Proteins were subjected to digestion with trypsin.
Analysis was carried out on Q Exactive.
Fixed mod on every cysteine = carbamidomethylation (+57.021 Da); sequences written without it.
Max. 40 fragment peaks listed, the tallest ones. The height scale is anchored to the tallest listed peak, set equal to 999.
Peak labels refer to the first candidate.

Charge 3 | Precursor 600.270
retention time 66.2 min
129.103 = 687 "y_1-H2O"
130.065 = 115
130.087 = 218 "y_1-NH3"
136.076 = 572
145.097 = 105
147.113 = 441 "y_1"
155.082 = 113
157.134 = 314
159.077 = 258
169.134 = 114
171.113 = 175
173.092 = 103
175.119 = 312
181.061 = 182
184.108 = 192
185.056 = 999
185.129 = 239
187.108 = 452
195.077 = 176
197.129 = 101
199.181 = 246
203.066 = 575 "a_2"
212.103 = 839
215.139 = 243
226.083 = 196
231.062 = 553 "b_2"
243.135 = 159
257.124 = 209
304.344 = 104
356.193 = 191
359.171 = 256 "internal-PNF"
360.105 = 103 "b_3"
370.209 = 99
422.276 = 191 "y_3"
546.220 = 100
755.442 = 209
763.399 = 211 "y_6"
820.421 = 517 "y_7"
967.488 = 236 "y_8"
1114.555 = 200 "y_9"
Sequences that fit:
- DDENPNFFGPEDFKK (0.99)
Modified residues: none
Intensity explained: 37%
Backbone bonds with an ion: 8 of 14
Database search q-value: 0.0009
Neutral mass: 1797.788 Da